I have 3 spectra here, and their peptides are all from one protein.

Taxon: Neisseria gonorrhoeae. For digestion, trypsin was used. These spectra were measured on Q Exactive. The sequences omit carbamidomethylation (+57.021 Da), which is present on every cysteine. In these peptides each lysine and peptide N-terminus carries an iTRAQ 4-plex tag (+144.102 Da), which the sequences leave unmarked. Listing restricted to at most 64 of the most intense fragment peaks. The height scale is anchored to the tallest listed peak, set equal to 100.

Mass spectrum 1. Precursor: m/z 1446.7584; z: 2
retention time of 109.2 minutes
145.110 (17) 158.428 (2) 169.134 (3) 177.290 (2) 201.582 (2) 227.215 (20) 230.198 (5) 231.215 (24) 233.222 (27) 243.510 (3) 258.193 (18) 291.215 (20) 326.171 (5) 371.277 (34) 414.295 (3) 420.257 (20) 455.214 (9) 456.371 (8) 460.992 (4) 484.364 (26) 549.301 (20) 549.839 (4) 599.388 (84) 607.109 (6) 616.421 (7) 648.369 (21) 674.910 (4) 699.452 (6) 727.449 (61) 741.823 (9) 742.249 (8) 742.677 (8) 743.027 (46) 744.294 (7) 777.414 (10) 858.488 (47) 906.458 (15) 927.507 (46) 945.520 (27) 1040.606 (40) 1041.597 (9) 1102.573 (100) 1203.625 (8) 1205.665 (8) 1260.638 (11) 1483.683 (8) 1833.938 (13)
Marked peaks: 145.110 is intact tag, 230.198 is a1, 258.193 is b1, 291.215 is y1, 326.171 is PVE internal, 371.277 is b2, 420.257 is y2, 455.214 is PVEE internal, 456.371 is a3, 484.364 is b3, 549.301 is y3, 599.388 is b4, 648.369 is y4, 699.452 is a5, 727.449 is b5, 777.414 is y5, 858.488 is b6, 906.458 is y6, 927.507 is b7-H2O, 945.520 is b7, 1040.606 is b8-H2O, 1102.573 is y8, 1203.625 is y9, 1205.665 is b9, 1260.638 is y10
Candidates, best first:
* ILIDQMSIFADLQGTPVEEVEEK (0.99)

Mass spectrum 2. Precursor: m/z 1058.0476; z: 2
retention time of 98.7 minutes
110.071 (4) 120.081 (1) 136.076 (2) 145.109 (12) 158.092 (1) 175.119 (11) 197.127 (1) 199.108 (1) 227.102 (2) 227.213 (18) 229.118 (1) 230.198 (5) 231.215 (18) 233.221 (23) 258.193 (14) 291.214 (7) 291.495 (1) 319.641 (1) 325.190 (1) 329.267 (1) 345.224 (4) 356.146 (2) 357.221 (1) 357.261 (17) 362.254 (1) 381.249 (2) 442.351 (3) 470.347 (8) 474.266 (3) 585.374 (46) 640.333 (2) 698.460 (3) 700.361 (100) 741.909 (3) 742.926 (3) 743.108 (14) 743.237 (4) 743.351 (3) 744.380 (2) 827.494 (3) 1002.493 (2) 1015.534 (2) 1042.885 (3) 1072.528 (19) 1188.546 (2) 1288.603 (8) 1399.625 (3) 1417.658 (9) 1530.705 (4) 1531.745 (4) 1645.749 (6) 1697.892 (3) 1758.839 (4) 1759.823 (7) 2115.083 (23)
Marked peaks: 145.109 is intact tag, 158.092 is y1-NH3, 175.119 is y1, 199.108 is PE-CO internal, 227.102 is PE internal, 229.118 is LD internal, 230.198 is a1, 258.193 is b1, 329.267 is a2, 345.224 is y3, 356.146 is PEE internal, 357.261 is b2, 442.351 is a3, 470.347 is b3, 474.266 is y4, 585.374 is b4, 698.460 is b5, 700.361 is y6, 827.494 is b6, 1072.528 is y10, 1288.603 is y12, 1399.625 is y13-H2O, 1417.658 is y13, 1645.749 is y15, 1758.839 is y16, 2115.083 is parent
Candidates, best first:
* LVLDIETDGSIDPEEAVR (0.99)

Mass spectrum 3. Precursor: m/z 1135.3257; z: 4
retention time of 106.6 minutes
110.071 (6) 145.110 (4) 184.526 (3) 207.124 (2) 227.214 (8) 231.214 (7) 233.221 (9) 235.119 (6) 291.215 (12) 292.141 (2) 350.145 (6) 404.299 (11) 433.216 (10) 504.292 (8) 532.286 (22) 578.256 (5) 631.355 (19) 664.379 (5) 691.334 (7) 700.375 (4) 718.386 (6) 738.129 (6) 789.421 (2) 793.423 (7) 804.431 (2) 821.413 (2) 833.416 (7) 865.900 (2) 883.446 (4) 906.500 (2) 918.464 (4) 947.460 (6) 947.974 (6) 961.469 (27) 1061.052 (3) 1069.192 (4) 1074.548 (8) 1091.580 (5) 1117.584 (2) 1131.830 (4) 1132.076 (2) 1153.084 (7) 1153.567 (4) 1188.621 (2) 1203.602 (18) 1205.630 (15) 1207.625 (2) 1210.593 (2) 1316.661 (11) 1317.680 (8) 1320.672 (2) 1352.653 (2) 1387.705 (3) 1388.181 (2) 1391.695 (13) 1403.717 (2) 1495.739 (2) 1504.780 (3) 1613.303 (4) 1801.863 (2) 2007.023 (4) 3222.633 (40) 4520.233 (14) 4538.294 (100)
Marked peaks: 110.071 is H immonium, 145.110 is intact tag, 207.124 is PH-CO internal, 235.119 is PH internal, 291.215 is y1, 292.141 is PGH internal, 350.145 is PHD internal, 404.299 is y2, 433.216 is b4, 504.292 is a5, 532.286 is b5, 578.256 is PHDVE internal, 631.355 is b6, 664.379 is y4, 700.375 is b7-H2O, 718.386 is b7, 789.421 is b8, 793.423 is y5, 821.413 is y13^2+, 833.416 is b16^2+, 906.500 is y6, 947.460 is b18^2+, 961.469 is b10, 1074.548 is b11, 1091.580 is y8, 1117.584 is b21^2+, 1153.084 is y19^2+, 1188.621 is y9-NH3, 1203.602 is b12, 1205.630 is y9, 1316.661 is b13, 1320.672 is y10, 1387.705 is y23^2+, 1391.695 is y11, 1504.780 is y12, 1801.863 is y14, 2007.023 is b19, 3222.633 is y27, 4538.294 is parent
Candidates, best first:
* SGSGVVSAGDIELPHDVEILNPGHVICHLADNGQIEMEIK (0.99)

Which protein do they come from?
DNA-directed RNA polymerase subunit alpha (rpoA, Q5F5V2).

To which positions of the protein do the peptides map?
SGSGVVSAGDIELPHDVEILNPGHVICHLADNGQIEMEIK (105-144), LVLDIETDGSIDPEEAVR (200-217), ILIDQMSIFADLQGTPVEEVEEK (222-244).

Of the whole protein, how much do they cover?
Coverage: 81 of 328 residues, 25%.